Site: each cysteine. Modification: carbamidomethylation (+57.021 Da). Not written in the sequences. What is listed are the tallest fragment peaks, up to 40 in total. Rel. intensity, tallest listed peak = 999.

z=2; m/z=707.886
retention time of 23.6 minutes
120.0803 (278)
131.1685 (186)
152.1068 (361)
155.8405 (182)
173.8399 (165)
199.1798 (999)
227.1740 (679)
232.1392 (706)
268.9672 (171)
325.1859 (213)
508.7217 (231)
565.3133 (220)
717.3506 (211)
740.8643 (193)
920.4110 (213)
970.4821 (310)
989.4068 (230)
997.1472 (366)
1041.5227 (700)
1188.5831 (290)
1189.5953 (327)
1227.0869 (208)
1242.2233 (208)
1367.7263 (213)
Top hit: LIFAGK[+68.0262]QLEDGR - good, 90%
Chemical formula: C64H103N17O19
Theoretical neutral mass: 1413.7616 Da
Matched intensity: 60%
Fragment annotation: 120.08 [F immonium] | 199.18 [a2] | 227.17 [b2] | 232.14 [y2] | 325.19 [K[+68.0262]Q internal] | 717.35 [y6] | 970.48 [y8] | 1041.52 [y9] | 1188.58 [y10] | 1189.60 [y10 13C]

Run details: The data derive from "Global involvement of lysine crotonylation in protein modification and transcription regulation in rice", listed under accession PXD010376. Organism: Oryza sativa. Survey of lysine crotonylation sites across the proteome of rice seedlings using anti-crotonyllysine antibody enrichment and nano-LC-MS/MS. A single discovery dataset without experimental groups. Digestion protease: trypsin. Fragmentation was carried out by HCD, with Q Exactive as the instrument.